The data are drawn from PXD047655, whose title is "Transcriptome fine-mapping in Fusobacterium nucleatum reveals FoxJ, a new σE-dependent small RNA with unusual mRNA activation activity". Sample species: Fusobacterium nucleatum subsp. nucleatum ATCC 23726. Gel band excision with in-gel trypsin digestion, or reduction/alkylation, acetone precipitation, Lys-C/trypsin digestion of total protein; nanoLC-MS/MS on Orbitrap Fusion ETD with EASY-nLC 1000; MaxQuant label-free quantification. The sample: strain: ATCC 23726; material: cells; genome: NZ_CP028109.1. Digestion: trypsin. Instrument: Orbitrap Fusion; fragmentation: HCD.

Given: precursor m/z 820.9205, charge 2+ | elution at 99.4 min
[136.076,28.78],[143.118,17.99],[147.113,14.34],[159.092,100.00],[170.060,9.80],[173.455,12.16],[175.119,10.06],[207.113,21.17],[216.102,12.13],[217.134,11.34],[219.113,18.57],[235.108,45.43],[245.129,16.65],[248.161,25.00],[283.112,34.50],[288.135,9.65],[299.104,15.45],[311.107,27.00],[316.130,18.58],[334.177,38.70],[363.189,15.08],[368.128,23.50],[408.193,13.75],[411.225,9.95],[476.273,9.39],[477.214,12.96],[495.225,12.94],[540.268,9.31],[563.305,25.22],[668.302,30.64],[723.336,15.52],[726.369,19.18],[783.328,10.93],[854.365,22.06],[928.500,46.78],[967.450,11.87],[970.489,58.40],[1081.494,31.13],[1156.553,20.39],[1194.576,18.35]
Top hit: AYVLINLADSYNER
Match probability: 0.99
Runners-up: -
Modifications: none
Precursor error: +3.6 ppm
Bonds covered: 9 of 13
Protein: Signal peptide peptidase SppA, 67K type (sppA, D5REW1)
Protein positions: 66-79
Measured neutral mass: 1639.826 Da
Order not shown by the fragments: A1-Y2, S10-E13
Fragment assignments: 175.119 y1 | 668.302 y5 | 783.328 y6 | 854.365 y7 | 967.450 y8 | 1081.494 y9 | 1194.576 y10 | 235.108 b2 | 334.177 b3 | 207.113 a2 | 136.076 Y immonium
Probable second peptide in the scan: GIWEGEPFYSIDTK (2+), giving 147.113 y1 | 248.161 y2 | 363.189 y3 | 476.273 y4 | 563.305 y5 | 726.369 y6 | 970.489 y8 | 1156.553 y10